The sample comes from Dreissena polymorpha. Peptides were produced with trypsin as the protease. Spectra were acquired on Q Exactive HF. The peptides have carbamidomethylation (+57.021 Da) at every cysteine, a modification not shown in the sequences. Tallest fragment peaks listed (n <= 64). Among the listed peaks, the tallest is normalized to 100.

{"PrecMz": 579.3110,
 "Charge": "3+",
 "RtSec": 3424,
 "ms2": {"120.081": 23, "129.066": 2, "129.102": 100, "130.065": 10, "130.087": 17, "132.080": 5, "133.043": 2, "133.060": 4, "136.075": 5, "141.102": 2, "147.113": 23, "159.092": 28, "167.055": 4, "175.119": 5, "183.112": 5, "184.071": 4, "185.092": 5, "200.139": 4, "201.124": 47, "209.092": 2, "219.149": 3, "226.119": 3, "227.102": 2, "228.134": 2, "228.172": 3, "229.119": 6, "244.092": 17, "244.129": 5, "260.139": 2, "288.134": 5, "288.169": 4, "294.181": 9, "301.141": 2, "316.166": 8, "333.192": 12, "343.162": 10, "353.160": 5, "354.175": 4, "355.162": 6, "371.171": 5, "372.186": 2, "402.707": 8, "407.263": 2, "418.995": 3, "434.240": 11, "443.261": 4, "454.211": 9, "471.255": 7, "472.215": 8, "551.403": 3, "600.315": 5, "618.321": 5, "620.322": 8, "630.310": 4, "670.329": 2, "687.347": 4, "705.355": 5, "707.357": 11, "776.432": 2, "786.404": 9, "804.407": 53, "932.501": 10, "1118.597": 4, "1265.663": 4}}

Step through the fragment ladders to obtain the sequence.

Given a precursor m/z of 579.3110 and a charge of 3+, the neutral mass equals 1734.911 Da.

y ladder as read from the C-terminus, with water plus a proton (19.018) as the base:
y1 147.113: +128.095 = K
y2 333.192: +186.079 = W
y3 434.240: +101.048 = T
y4 620.322: +186.082 = W
y5 707.357: +87.035 = S
y6 804.407: +97.050 = P
y? 1118.597: +314.190 = a gap, perhaps K + W
y? 1265.663: +147.066 = F
From the end of the y ladder to the whole peptide (MH+): 470.26 = unidentified residues

b series, reading in from the N-terminus, initial value a proton (1.007):
b2 244.129: +243.122 = a gap, perhaps D + K, or R + S
b3 372.186: +128.057 = Q
b4 471.255: +99.069 = V
b5 618.321: +147.066 = F
b6 705.355: +87.034 = S
b8 932.501: +227.146 = a gap, perhaps A + R, or K + V, or L/I + N, or Q + V

These singly charged ions give only part of the sequence: <243.122>QVFS<227.146>PSWTWK.

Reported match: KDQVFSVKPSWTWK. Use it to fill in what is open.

243.122 = KD (calculated 243.122)
227.146 = VK (calculated 227.163)
Total: 1734.909 Da calculated, 1734.911 Da from the precursor.

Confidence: secure
Peak identities:
imm F	120.081
y1-H2O	129.102
y1-NH3	130.087
y1	147.113
imm W	159.092
internal PS	185.092
internal QV-CO	200.139
b2-H2O	226.119
b2-NH3	227.102
internal QV	228.134
internal VK	228.172
internal DQ	244.092
b2	244.129
internal WT-CO	260.139
internal WT	288.134
y2-NH3	316.166
y2	333.192
internal DQV	343.162
internal PSW-H2O	353.160
y5^2	354.175
b3-NH3	355.162
internal PSW	371.171
b3	372.186
y6^2	402.707
y3	434.240
a4	443.261
b4	471.255
b5-H2O	600.315
b5	618.321
y4	620.322
b6-H2O	687.347
b6	705.355
y5	707.357
b7-H2O	786.404
y6	804.407
b8	932.501
y9	1118.597
y10	1265.663